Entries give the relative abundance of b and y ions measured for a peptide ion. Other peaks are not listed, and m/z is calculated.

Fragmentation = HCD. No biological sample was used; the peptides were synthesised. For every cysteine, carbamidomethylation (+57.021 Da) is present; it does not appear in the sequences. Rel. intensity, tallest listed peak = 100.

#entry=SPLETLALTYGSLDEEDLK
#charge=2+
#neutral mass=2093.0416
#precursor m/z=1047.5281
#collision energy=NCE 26
• 185.0921  5% = b2+
• 375.2238  10% = y3+
• 427.2187  39% = b4+
• 528.2664  20% = b5+
• 641.3505  24% = b6+
• 712.3876  58% = b7+
• 748.3359  14% = y6+
• 825.4716  33% = b8+
• 861.4200  14% = y7+
• 926.5193  18% = b9+
• 948.4520  21% = y8+
• 1005.4735  91% = y9+
• 1146.6041  13% = b11+
• 1168.5369  64% = y10+
• 1269.5845  100% = y11+
• 1382.6686  77% = y12+
• 1453.7057  79% = y13+
• 1566.7898  32% = y14+
• 1667.8374  27% = y15+
//

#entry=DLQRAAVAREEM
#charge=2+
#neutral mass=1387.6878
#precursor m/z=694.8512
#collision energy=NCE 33
• 150.0583  4% = y1+
• 229.1183  7% = b2+
• 491.2831  14% = b9++
• 513.2780  7% = b4+
• 555.8044  7% = b10++
• 580.7957  4% = y10++
• 620.3256  21% = b11++
• 635.2817  7% = y5+
• 637.3377  100% = y11++
• 655.3522  7% = b6+
• 734.3502  7% = y6+
• 754.4206  11% = b7+
• 805.3873  11% = y7+
• 825.4577  7% = b8+
• 876.4244  18% = y8+
//

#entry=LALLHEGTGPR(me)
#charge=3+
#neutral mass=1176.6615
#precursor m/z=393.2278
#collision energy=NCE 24
• 185.1284  18% = b2+
• 286.1874  1% = y2+
• 298.2125  2% = b3+
• 343.2088  3% = y3+
• 384.1934  62% = y7++
• 440.7354  27% = y8++
• 444.2565  2% = y4+
• 497.2774  62% = y9++
• 501.2780  16% = y5+
• 532.7960  100% = y10++
• 630.3206  21% = y6+
• 767.3795  14% = y7+
• 880.4636  3% = y8+
//